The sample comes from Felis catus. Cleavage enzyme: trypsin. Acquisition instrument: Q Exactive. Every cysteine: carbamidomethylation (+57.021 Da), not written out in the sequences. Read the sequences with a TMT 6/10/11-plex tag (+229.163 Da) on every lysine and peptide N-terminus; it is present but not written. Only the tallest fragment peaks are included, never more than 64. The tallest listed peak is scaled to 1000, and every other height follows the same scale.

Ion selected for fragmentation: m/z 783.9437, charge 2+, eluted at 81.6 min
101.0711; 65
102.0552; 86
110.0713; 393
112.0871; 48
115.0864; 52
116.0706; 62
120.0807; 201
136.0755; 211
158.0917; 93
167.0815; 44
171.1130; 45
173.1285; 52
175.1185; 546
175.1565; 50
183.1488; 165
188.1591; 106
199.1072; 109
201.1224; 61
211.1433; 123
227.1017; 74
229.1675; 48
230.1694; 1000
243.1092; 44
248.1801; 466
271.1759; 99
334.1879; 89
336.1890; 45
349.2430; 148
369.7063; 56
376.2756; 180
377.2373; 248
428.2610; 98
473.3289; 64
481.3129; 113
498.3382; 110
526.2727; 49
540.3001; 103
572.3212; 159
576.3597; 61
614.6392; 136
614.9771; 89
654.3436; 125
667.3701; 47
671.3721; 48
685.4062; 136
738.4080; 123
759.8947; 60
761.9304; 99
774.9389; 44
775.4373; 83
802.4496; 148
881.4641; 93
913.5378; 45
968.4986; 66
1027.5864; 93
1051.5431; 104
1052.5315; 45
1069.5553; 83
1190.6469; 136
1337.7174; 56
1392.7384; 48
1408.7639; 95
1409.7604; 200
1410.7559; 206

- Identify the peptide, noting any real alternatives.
  FYNQVSTPLLR, probability 0.99

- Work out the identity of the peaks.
  101.0711 Q immonium
112.0871 R-NH3 immonium
120.0807 F immonium
136.0755 Y immonium
158.0917 y1-NH3
175.1185 y1
230.1694 tag ion
271.1759 y2-NH3
349.2430 a1
377.2373 b1
481.3129 y4-NH3
498.3382 y4
540.3001 b2
654.3436 b3
774.9389 precursor-H2O++
775.4373 precursor-NH3++
881.4641 b5
913.5378 y8
968.4986 b6
1027.5864 y9
1051.5431 b7-H2O
1052.5315 b7-NH3
1069.5553 b7
1190.6469 y10

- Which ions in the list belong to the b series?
  b1, b2, b3, b5, b6 and b7.

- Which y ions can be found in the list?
  y1, y4, y8, y9 and y10.

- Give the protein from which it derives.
  Inter-alpha-trypsin inhibitor heavy chain 2 (ITIH2, A0ABI7Y5K4), residues 489 to 499.